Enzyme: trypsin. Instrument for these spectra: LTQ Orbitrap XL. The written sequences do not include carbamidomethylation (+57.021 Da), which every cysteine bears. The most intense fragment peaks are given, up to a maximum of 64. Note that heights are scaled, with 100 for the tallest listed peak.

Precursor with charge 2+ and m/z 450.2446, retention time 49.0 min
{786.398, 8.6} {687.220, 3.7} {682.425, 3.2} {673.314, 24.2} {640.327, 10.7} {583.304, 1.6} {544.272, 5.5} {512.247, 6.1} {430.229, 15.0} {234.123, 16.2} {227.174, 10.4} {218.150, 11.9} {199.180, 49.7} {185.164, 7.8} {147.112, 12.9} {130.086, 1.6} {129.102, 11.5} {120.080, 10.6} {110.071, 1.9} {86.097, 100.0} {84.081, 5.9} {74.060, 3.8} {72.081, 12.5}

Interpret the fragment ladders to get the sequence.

The precursor sits at m/z 450.2446 with charge 2+, so the neutral mass is 898.475 Da.

y series, C-terminal residue first, counted from water plus a proton (19.018):
y1 147.112: +128.094 = K
y2 218.150: +71.038 = A
y4 430.229: +212.079 = a gap that may be D + P (this step gives no order)
y5 544.272: +114.043 = N
y6 673.314: +129.042 = E
y7 786.398: +113.084 = L/I
Last y -> MH+ (whole peptide): 113.08 = L/I

Putting the steps together: LLEN[gap 212.079]AK. This is not a full sequence. Read L as L or I.

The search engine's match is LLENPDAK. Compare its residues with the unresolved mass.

212.079: PD, 212.080 by calculation
Total: 898.476 Da calculated, 898.475 Da from the precursor.

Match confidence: firm, 98%
Fragment annotation: {"147.11": "y1", "218.15": "y2", "430.23": "y4", "544.27": "y5", "673.31": "y6", "786.40": "y7", "227.17": "b2", "129.10": "y1-H2O", "130.09": "y1-NH3", "199.18": "a2", "84.08": "immonium K-NH3", "86.10": "immonium L/I"}